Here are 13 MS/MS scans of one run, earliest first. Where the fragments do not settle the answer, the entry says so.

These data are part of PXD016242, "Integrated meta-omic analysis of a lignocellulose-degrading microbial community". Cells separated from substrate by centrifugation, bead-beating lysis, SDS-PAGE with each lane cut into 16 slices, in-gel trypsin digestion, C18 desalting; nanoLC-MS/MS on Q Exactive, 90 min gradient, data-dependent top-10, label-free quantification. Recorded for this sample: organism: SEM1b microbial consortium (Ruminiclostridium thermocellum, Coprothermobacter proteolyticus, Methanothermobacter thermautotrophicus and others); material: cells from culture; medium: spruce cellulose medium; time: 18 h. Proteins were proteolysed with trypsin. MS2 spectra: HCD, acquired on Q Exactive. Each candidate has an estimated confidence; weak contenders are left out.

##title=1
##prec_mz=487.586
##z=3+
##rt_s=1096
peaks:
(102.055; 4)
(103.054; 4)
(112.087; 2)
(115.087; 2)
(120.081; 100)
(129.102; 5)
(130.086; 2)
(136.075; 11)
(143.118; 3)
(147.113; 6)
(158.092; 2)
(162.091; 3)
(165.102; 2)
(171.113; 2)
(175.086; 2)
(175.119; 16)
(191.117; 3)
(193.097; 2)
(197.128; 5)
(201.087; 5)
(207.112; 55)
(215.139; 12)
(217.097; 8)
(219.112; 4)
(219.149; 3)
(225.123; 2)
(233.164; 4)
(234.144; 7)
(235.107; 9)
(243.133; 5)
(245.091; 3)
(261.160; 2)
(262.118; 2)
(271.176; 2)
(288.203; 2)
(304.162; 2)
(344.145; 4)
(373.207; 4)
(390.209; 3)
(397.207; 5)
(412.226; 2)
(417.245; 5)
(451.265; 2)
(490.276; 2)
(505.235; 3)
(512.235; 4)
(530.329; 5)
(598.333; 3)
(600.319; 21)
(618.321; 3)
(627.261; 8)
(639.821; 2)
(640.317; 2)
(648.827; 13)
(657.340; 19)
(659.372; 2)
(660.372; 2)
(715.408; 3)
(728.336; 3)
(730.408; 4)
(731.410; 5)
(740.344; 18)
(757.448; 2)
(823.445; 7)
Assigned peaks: [(175.119, "y1"), (288.203, "y2"), (451.265, "y3"), (598.333, "y4"), (823.445, "y6"), (412.226, "y6 2+"), (490.276, "y7 2+"), (600.319, "y9 2+"), (657.340, "y10 2+"), (262.118, "b2"), (158.092, "y1-NH3"), (271.176, "y2-NH3"), (648.827, "y10-NH3 2+"), (245.091, "b2-NH3"), (112.087, "immonium R-NH3"), (120.081, "immonium F"), (136.075, "immonium Y")]
Peptide call: FNGYRPQFYIR
Confidence in the match: very high, 99%

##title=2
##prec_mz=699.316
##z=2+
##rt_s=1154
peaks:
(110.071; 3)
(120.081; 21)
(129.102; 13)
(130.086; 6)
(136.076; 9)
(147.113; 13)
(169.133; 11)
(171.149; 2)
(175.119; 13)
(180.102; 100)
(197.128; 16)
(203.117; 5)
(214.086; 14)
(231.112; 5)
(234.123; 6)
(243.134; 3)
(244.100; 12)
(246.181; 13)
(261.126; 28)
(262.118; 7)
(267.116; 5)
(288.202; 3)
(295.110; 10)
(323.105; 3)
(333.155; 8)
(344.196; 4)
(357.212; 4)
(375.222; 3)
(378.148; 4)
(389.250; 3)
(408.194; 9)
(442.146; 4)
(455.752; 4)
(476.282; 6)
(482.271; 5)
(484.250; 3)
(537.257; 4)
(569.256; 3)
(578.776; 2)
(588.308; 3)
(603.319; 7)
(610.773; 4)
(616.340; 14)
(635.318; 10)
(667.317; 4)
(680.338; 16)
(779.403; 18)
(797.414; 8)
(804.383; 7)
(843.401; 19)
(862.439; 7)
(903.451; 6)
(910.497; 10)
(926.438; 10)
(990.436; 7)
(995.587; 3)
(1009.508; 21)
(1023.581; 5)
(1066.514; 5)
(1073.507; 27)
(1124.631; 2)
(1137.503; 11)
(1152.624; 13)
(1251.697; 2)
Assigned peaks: [(175.119, "y1"), (288.202, "y2"), (389.250, "y3"), (476.282, "y4"), (680.338, "y6"), (843.401, "y7"), (616.340, "y6-CH4SO"), (779.403, "y7-CH4SO"), (667.317, "prec-CH4SO 2+"), (120.081, "immonium F"), (136.076, "immonium Y")]
Peptide call: LMFM[+31.9898]YGM[+15.9949]STLR
Confidence in the match: very low, 30%
Not ruled out: LM[+31.9898]FMYGM[+15.9949]STLR [very low, 5%]
The peaks do not settle the modification site.

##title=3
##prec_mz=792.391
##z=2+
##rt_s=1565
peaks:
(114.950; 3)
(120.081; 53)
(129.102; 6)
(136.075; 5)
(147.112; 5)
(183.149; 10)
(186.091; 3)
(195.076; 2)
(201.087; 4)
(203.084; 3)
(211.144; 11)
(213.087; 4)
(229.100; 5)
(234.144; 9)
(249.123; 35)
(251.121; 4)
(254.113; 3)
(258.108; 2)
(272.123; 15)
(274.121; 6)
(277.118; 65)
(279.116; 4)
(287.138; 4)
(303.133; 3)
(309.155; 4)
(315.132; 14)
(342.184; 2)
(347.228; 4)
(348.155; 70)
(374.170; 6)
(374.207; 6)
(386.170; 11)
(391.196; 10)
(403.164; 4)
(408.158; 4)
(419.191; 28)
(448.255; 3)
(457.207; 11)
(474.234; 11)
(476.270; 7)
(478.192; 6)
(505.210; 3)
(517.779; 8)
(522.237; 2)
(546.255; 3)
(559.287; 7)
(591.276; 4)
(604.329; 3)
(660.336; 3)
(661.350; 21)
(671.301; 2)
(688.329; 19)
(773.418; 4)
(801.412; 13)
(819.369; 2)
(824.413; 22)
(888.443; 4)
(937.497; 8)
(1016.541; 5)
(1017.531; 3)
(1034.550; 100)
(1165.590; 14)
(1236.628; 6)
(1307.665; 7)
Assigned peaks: [(147.112, "y1"), (234.144, "y2"), (347.228, "y3"), (604.329, "y5"), (661.350, "y6"), (824.413, "y7"), (937.497, "y8"), (1034.550, "y9"), (517.779, "y9 2+"), (1165.590, "y10"), (1236.628, "y11"), (1307.665, "y12"), (277.118, "b2"), (348.155, "b3"), (419.191, "b4"), (129.102, "y1-H2O"), (1016.541, "y9-H2O"), (1017.531, "y9-NH3"), (249.123, "a2"), (391.196, "a4"), (183.149, "int. PL-CO"), (201.087, "int. EA"), (203.084, "int. AM"), (211.144, "int. PL"), (229.100, "int. MP"), (254.113, "int. EAA-H2O"), (258.108, "int. NE[+14.0157]"), (272.123, "int. EAA"), (274.121, "int. AAM"), (315.132, "int. GNE[+14.0157]"), (342.184, "int. MPL"), (374.207, "int. PLY"), (403.164, "int. EAAM"), (478.192, "int. YGNE[+14.0157]"), (688.329, "int. PLYGNE[+14.0157]"), (120.081, "immonium F"), (136.075, "immonium Y")]
Peptide call: FEAAMPLYGNE[+14.0157]ISK
Confidence in the match: moderate, 65%

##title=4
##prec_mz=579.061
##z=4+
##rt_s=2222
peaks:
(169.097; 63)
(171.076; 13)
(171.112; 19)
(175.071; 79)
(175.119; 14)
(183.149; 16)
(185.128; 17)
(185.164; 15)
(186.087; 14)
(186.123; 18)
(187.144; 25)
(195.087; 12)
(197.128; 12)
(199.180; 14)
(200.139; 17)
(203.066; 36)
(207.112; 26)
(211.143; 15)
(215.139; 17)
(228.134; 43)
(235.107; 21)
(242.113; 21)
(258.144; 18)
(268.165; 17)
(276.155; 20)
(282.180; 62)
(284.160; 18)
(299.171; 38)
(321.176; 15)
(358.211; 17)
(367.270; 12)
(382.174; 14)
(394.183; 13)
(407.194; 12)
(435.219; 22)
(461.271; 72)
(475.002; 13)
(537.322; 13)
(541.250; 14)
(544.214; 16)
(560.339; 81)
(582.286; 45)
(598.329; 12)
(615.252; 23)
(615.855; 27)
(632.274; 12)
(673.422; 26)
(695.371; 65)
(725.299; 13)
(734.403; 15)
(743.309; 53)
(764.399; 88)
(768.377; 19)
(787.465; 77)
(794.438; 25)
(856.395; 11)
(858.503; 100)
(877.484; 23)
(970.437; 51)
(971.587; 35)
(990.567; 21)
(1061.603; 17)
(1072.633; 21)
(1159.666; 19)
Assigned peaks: [(276.155, "y2"), (461.271, "y3"), (560.339, "y4"), (673.422, "y5"), (787.465, "y6"), (858.503, "y7"), (971.587, "y8"), (1072.633, "y9"), (1159.666, "y10"), (615.855, "y11 2+"), (203.066, "b2"), (544.214, "b5"), (615.252, "b6"), (743.309, "b7"), (856.395, "b8"), (970.437, "b10"), (258.144, "y2-H2O"), (725.299, "b7-H2O"), (175.071, "a2"), (171.112, "int. LG"), (185.128, "int. LA"), (186.087, "int. AN"), (187.144, "int. TL-CO"), (195.087, "int. GH"), (197.128, "int. TL-H2O"), (200.139, "int. NI-CO"), (207.112, "int. SF-CO"), (215.139, "int. TL"), (228.134, "int. NI"), (235.107, "int. SF"), (299.171, "int. QLG"), (394.183, "int. GHAQ")]
Peptide call: DSFGHAQLGGLASTLANIVK[+57.0215]EK
Confidence in the match: high, 90%

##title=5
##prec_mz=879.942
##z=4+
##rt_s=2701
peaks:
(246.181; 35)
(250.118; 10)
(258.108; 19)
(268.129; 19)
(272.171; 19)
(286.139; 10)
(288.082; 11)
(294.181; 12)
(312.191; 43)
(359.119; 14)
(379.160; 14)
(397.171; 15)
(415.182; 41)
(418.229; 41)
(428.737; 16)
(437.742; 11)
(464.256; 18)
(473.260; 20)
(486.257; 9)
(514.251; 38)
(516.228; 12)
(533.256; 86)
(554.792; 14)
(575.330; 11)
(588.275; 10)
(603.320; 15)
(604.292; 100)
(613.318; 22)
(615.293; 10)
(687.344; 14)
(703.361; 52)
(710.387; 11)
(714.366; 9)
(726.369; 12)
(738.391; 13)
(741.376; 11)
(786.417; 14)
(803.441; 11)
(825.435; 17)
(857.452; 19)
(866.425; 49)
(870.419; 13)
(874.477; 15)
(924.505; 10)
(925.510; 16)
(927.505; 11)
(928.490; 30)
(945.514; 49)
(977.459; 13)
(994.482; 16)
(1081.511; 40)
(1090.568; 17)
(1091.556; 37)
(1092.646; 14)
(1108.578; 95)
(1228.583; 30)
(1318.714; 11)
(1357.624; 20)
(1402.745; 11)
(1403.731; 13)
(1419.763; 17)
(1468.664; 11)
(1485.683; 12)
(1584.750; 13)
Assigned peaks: [(246.181, "y2"), (418.229, "y4"), (533.256, "y5"), (604.292, "y6"), (703.361, "y7"), (866.425, "y8"), (994.482, "y9"), (1081.511, "y10"), (1228.583, "y11"), (1357.624, "y12"), (1485.683, "y13"), (1584.750, "y14"), (803.441, "b7"), (874.477, "b8"), (437.742, "b8 2+"), (945.514, "b9"), (473.260, "b9 2+"), (1108.578, "b10"), (554.792, "b10 2+"), (603.320, "b11 2+"), (1318.714, "b12"), (1419.763, "b13"), (710.387, "b13 2+"), (516.228, "y5-NH3"), (977.459, "y9-NH3"), (1468.664, "y13-NH3"), (588.275, "b5-NH3"), (687.344, "b6-NH3"), (786.417, "b7-NH3"), (857.452, "b8-NH3"), (428.737, "b8-H2O 2+"), (927.505, "b9-H2O"), (928.490, "b9-NH3"), (464.256, "b9-H2O 2+"), (1090.568, "b10-H2O"), (1091.556, "b10-NH3"), (1402.745, "b13-NH3"), (258.108, "int. QE"), (268.129, "int. TPS-H2O"), (286.139, "int. TPS"), (288.082, "int. N[+0.9840]GD"), (294.181, "int. PIT-H2O"), (312.191, "int. PIT"), (359.119, "int. AN[+0.9840]GD"), (379.160, "int. SQY"), (415.182, "int. PSTE"), (514.251, "int. PSTEV"), (575.330, "int. PHVVAA"), (613.318, "int. PSTEVV")]
Peptide call: QIEPHVVAAYPITPSTEVVQEFSQYVAN[+0.9840]GDVK
Confidence in the match: very high, 98%

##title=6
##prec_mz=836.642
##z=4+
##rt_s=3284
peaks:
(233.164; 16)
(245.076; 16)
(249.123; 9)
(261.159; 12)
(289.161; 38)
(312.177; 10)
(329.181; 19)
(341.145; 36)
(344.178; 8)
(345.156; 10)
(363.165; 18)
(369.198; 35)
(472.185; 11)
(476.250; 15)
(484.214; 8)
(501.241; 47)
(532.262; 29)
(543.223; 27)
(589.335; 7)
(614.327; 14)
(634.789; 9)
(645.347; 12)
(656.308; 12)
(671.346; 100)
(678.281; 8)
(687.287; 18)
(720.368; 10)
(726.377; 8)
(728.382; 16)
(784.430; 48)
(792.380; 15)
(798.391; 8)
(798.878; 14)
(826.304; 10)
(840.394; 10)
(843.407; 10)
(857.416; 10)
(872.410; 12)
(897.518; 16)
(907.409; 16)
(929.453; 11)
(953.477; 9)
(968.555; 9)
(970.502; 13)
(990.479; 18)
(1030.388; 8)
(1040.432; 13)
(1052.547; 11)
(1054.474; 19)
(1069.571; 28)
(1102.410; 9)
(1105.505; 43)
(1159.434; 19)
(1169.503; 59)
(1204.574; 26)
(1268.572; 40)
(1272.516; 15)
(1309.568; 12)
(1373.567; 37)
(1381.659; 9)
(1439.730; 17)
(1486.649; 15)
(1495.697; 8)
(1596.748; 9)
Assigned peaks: -
Peptide call: unidentified

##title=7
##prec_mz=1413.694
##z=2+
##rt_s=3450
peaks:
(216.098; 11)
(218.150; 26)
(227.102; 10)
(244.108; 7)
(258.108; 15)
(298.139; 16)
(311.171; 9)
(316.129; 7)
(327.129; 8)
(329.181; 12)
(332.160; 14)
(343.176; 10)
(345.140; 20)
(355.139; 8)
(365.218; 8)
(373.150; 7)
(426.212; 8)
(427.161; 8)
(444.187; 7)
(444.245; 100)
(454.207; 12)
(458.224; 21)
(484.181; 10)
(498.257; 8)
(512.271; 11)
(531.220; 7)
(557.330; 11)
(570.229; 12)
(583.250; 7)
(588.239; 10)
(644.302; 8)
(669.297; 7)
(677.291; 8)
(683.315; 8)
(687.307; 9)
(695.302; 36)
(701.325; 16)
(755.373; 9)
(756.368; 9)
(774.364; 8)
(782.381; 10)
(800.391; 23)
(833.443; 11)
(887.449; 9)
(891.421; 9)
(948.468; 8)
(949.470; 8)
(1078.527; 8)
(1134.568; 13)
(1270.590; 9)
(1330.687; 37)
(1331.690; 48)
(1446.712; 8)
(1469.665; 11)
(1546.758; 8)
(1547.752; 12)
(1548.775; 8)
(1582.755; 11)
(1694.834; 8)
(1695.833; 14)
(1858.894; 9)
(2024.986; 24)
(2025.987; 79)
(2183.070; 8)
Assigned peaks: [(218.150, "y2"), (444.245, "y4"), (557.330, "y5"), (833.443, "y7"), (948.468, "y8"), (1134.568, "y10"), (1330.687, "y12"), (1546.758, "y14"), (2024.986, "y18"), (329.181, "b3"), (458.224, "b4"), (644.302, "b5"), (701.325, "b6"), (800.391, "b7"), (311.171, "b3-H2O"), (683.315, "b6-H2O"), (782.381, "b7-H2O"), (1858.894, "b17-H2O"), (298.139, "int. PEA"), (327.129, "int. SQE-H2O"), (332.160, "int. PAY"), (343.176, "int. WGV"), (345.140, "int. SQE"), (355.139, "int. EWG-H2O"), (373.150, "int. EWG"), (444.187, "int. QEW"), (498.257, "int. PVSVD"), (531.220, "int. SQEW"), (695.302, "int. PAYFTD"), (949.470, "y8 iso1"), (1331.690, "y12 iso1"), (1547.752, "y14 iso1"), (2025.987, "y18 iso1")]
Peptide call: LSQEWGVPAYFTDPVSVDEFIPEAK picked at isotope +2
Confidence in the match: very high, 99%

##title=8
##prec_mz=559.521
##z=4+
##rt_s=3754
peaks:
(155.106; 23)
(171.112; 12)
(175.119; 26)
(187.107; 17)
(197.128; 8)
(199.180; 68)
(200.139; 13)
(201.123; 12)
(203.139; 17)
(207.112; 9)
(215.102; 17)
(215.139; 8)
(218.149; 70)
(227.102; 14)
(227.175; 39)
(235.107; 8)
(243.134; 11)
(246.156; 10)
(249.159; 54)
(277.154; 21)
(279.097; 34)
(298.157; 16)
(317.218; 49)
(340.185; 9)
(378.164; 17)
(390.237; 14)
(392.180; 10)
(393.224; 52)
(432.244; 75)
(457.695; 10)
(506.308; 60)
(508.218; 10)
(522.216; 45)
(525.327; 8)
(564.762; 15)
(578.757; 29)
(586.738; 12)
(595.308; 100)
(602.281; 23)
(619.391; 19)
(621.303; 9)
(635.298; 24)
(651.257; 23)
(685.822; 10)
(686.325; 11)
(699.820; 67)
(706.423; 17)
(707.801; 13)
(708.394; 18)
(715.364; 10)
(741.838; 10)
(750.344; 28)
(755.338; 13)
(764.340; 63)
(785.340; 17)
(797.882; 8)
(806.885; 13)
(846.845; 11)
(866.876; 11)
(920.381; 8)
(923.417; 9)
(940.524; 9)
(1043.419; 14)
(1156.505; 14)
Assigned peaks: [(218.149, "y2"), (317.218, "y3"), (432.244, "y4"), (595.308, "y5"), (298.157, "y5 2+"), (708.394, "y6"), (866.876, "y14 2+"), (923.417, "y15 2+"), (227.175, "b2"), (390.237, "b3"), (785.340, "b6"), (1043.419, "b8"), (1156.505, "b9"), (200.139, "y2-H2O"), (201.123, "y2-NH3"), (199.180, "a2"), (378.164, "int. YDV"), (392.180, "int. LYD")]
Peptide call: LLYLEDEELLEELYDVAK + a calcium ion in place of two protons (+37.947 Da) (site open)
Confidence in the match: high, 90%

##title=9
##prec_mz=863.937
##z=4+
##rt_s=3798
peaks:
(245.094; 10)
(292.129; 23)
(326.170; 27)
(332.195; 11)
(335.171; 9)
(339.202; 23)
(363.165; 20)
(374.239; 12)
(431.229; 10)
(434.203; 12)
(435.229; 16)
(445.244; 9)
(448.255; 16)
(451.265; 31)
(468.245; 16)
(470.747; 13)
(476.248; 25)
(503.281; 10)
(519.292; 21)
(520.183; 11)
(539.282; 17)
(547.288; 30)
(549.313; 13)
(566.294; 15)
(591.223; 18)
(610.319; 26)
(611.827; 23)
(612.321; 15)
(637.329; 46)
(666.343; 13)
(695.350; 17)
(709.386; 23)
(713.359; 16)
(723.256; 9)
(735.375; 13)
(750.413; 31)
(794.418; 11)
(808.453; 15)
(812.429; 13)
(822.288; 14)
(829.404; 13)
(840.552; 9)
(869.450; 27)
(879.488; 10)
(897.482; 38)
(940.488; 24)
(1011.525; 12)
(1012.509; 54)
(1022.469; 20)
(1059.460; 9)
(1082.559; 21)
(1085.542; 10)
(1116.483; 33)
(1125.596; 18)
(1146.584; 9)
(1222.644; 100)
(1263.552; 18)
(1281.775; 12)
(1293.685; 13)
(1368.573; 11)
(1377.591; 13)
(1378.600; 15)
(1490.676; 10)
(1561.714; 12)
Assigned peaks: [(374.239, "y3"), (503.281, "y4"), (666.343, "y5"), (829.404, "y6"), (1059.460, "y8"), (1116.483, "y9"), (1263.552, "y10"), (1377.591, "y11"), (1490.676, "y12"), (1561.714, "y13"), (713.359, "b6"), (812.429, "b7"), (869.450, "b8"), (435.229, "b8 2+"), (940.488, "b9"), (470.747, "b9 2+"), (1011.525, "b10"), (1082.559, "b11"), (695.350, "b6-H2O"), (794.418, "b7-H2O"), (339.202, "int. PLQ"), (468.245, "int. PLQE"), (539.282, "int. PLQEA"), (610.319, "int. PLQEAA"), (1378.600, "y11 iso1")]
Peptide call: VHDFLTVGAAAPLQEAAVVALNFGDDYYENLK picked at isotope +2
Confidence in the match: high, 95%

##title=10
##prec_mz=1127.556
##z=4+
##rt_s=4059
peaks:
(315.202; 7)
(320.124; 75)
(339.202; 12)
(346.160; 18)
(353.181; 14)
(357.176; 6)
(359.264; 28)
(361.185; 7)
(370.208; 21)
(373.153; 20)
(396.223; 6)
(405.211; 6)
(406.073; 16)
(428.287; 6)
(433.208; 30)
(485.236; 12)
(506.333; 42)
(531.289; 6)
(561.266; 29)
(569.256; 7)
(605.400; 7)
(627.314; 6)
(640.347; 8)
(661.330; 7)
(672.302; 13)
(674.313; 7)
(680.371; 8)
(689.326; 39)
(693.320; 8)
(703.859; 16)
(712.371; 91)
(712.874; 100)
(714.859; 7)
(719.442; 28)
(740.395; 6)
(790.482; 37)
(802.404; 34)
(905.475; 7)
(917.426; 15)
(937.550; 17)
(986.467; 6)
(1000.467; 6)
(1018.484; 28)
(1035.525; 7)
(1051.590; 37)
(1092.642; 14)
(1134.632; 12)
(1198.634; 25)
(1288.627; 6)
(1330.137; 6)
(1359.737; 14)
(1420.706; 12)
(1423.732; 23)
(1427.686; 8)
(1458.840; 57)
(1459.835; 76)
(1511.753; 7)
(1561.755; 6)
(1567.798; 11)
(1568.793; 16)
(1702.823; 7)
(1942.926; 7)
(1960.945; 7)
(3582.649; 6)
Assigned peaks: [(359.264, "y3"), (1198.634, "y10"), (1423.732, "y12"), (712.371, "y12 2+"), (1567.798, "y14"), (320.124, "b3"), (433.208, "b4"), (561.266, "b5"), (689.326, "b6"), (802.404, "b7"), (917.426, "b8"), (1018.484, "b9"), (703.859, "y12-NH3 2+"), (905.475, "y16-H2O 2+"), (672.302, "b6-NH3"), (1000.467, "b9-H2O"), (405.211, "a4"), (661.330, "a6"), (357.176, "int. QID"), (370.208, "int. IQQ"), (396.223, "int. PQGL"), (485.236, "int. QQID"), (674.313, "int. PQGLYD"), (712.874, "y12 2+ iso1"), (1568.793, "y14 iso1")]
Peptide call: DGFIQQIDTPQGLYDRPVN[+0.9840]M[+15.9949]FVAGFIGSPQMNFANVYVIK
Confidence in the match: low, 55%
Not ruled out: DGFIQQIDTPQGLYDRPVNM[+15.9949]FVAGFIGSPQMNFANVYVIK picked at isotope +1 [very low, 15%]; DGFIQQIDTPQ[+0.9840]GLYDRPVNM[+15.9949]FVAGFIGSPQMNFANVYVIK [very low, 15%]
The extra dalton could be deamidation or an isotope peak.

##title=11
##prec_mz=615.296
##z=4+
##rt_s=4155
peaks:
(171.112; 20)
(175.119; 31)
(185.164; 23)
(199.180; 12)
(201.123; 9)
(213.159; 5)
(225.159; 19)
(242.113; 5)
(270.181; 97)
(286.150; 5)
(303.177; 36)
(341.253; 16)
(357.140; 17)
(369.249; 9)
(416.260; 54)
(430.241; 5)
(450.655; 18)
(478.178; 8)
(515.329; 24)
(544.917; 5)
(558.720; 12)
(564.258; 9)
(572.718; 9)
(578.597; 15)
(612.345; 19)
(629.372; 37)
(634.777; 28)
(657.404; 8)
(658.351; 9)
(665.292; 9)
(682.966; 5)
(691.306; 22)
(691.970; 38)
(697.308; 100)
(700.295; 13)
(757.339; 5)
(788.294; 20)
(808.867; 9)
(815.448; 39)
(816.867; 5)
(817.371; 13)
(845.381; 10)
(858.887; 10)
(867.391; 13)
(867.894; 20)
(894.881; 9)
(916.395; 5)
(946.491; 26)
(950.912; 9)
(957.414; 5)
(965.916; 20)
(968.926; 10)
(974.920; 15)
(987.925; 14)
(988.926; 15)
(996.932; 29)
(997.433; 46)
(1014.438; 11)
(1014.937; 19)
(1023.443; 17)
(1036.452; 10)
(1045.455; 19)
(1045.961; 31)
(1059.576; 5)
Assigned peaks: [(175.119, "y1"), (303.177, "y3"), (416.260, "y4"), (515.329, "y5"), (629.372, "y6"), (815.448, "y7"), (946.491, "y8"), (1059.576, "y9"), (816.867, "y14 2+"), (867.391, "y15 2+"), (996.932, "y18 2+"), (1045.455, "y19 2+"), (270.181, "b3"), (369.249, "b4"), (286.150, "y3-NH3"), (612.345, "y6-NH3"), (858.887, "y15-NH3 2+"), (916.395, "y16-NH3 2+"), (987.925, "y18-H2O 2+"), (1036.452, "y19-H2O 2+"), (341.253, "a4"), (171.112, "int. GI"), (185.164, "int. IV-CO"), (213.159, "int. IV"), (242.113, "int. PGS"), (357.140, "int. PGSD"), (867.894, "y15 2+ iso1"), (997.433, "y18 2+ iso1"), (1045.961, "y19 2+ iso1")]
Peptide call: VGIVPGSDTGAFEMLMWNVLGAR and a calcium ion in place of two protons (+37.947 Da), position not fixed by the fragments
Confidence in the match: high, 90%

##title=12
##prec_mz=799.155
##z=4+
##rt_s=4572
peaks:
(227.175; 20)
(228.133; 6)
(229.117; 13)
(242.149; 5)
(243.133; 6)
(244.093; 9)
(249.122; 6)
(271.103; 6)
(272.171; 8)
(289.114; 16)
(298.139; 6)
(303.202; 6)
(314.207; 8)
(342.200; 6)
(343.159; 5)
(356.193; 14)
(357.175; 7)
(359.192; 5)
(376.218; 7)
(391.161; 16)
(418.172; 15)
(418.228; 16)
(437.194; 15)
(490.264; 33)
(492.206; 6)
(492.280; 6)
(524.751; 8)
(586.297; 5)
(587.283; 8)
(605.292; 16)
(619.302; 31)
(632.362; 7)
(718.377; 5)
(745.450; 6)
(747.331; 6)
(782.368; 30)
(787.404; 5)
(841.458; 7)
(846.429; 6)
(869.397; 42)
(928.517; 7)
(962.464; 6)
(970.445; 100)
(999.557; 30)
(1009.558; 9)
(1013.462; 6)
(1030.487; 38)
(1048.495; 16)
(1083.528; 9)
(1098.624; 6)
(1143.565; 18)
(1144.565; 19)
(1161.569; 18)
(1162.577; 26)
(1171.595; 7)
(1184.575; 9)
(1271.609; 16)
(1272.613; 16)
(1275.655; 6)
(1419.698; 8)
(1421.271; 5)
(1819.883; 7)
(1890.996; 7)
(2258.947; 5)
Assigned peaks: [(376.218, "y3"), (619.302, "y5"), (782.368, "y6"), (869.397, "y7"), (970.445, "y8"), (1083.528, "y9"), (1184.575, "y10"), (1271.609, "y11"), (490.264, "b4"), (605.292, "b5"), (718.377, "b6"), (846.429, "b7"), (1048.495, "b9"), (1161.569, "b10"), (359.192, "y3-NH3"), (587.283, "b5-H2O"), (1030.487, "b9-H2O"), (1143.565, "b10-H2O"), (227.175, "int. LI"), (229.117, "int. DI"), (242.149, "int. IQ"), (244.093, "int. QD"), (249.122, "int. TF"), (271.103, "int. SNS-H2O"), (289.114, "int. SNS"), (314.207, "int. SLI"), (357.175, "int. QDI"), (391.161, "int. FQD"), (492.206, "int. TFQD"), (1144.565, "b10-H2O iso1"), (1162.577, "b10 iso1"), (1272.613, "y11 iso1")]
Peptide call: ITFQDIQDSLILVSNSFSTITSYENQTK picked at isotope +1
Confidence in the match: high, 95%

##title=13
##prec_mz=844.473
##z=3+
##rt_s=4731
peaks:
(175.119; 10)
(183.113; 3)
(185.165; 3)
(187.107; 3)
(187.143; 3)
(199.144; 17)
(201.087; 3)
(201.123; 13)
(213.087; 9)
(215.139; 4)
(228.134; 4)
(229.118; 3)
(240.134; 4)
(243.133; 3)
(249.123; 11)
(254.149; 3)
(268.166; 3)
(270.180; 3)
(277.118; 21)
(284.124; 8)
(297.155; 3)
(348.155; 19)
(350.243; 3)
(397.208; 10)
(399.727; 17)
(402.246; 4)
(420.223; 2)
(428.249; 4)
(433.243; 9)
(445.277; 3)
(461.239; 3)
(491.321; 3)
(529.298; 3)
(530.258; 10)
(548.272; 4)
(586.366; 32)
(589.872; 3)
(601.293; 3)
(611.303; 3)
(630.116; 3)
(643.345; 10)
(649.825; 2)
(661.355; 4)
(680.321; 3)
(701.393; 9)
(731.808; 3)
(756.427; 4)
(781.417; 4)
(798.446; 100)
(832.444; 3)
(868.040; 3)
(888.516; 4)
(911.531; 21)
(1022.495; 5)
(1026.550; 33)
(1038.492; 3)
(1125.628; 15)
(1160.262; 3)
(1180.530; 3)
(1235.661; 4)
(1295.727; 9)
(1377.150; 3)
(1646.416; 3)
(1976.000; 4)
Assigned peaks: [(175.119, "y1"), (402.246, "y3"), (586.366, "y5"), (701.393, "y6"), (798.446, "y7"), (399.727, "y7 2+"), (911.531, "y8"), (1026.550, "y9"), (1125.628, "y10"), (1295.727, "y12"), (277.118, "b2"), (348.155, "b3"), (461.239, "b4"), (661.355, "b6"), (1235.661, "b11"), (781.417, "y7-NH3"), (643.345, "b6-H2O"), (756.427, "b7-H2O"), (249.123, "a2"), (433.243, "a4"), (183.113, "int. LS-H2O"), (201.087, "int. EA"), (201.123, "int. LS"), (213.087, "int. PD"), (228.134, "int. LN"), (229.118, "int. DI"), (270.180, "int. GLV"), (284.124, "int. PDA"), (397.208, "int. IPDA")]
Peptide call: FEALLSLLANYGLVDIPDAILNR picked at isotope +1
Confidence in the match: high, 95%
Not ruled out: FEALSLLLANYGLVDIPDAILNR picked at isotope +1 [very low, 5%]
The peaks leave doubt about the order of one residue pair.